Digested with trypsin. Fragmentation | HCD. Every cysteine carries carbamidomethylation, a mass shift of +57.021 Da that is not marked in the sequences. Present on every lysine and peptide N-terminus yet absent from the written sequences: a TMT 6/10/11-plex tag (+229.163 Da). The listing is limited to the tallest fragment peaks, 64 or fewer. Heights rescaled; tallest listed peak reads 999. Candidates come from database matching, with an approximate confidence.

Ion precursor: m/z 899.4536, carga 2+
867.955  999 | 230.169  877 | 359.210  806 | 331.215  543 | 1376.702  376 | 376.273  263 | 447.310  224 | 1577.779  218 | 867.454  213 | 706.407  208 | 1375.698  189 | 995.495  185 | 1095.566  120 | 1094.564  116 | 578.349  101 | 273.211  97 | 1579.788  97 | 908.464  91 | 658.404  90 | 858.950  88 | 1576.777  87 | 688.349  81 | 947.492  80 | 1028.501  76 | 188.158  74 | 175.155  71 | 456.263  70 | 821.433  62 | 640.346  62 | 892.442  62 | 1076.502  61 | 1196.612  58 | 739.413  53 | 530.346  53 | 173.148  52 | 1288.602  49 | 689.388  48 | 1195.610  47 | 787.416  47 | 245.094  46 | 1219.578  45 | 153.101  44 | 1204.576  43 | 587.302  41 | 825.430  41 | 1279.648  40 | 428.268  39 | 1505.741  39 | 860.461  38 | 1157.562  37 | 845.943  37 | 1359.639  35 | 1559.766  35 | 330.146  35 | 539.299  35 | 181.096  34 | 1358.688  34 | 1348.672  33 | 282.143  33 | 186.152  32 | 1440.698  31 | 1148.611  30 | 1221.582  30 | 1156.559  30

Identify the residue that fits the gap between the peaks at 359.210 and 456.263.
Gap 97.053: proline (P), residue mass 97.053.

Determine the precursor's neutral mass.
Computed: 1796.893 Da. Method: (m/z − 1.00728) × 2.

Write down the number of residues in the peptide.
The peptide is 12 residues long.

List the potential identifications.
EPM[+15.9949]TVSSDQMAK
Confidence: very high, 99%

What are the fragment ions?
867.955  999 ? | 230.169  877 whole tag | 359.210  806 b1 | 331.215  543 a1 | 1376.702  376 ? | 376.273  263 y1 | 447.310  224 y2 | 1577.779  218 ? | 867.454  213 parent-CH4SO++ | 706.407  208 y4 | 1375.698  189 y11-CH4SO | 995.495  185 y7 | 1095.566  120 y8 iso1 | 1094.564  116 y8 | 578.349  101 y3 | 273.211  97 ? | 1579.788  97 ? | 908.464  91 y6 | 658.404  90 ? | 858.950  88 ? | 1576.777  87 ? | 688.349  81 ? | 947.492  80 ? | 1028.501  76 b8-CH4SO | 188.158  74 ? | 175.155  71 ? | 456.263  70 b2 | 821.433  62 y5 | 640.346  62 b4-CH4SO | 892.442  62 ? | 1076.502  61 ? | 1196.612  58 y9 iso1 | 739.413  53 b5-CH4SO | 530.346  53 ? | 173.148  52 ? | 1288.602  49 ? | 689.388  48 ? | 1195.610  47 y9 | 787.416  47 ? | 245.094  46 ? | 1219.578  45 ? | 153.101  44 ? | 1204.576  43 ? | 587.302  41 ? | 825.430  41 ? | 1279.648  40 ? | 428.268  39 a2 | 1505.741  39 ? | 860.461  38 ? | 1157.562  37 b9-CH4SO iso1 | 845.943  37 ? | 1359.639  35 ? | 1559.766  35 ? | 330.146  35 ? | 539.299  35 b3-CH4SO | 181.096  34 ? | 1358.688  34 ? | 1348.672  33 ? | 282.143  33 ? | 186.152  32 ? | 1440.698  31 ? | 1148.611  30 ? | 1221.582  30 ? | 1156.559  30 b9-CH4SO

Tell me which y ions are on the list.
y1, y2, y3, y4, y5, y6, y7, y8 and y9.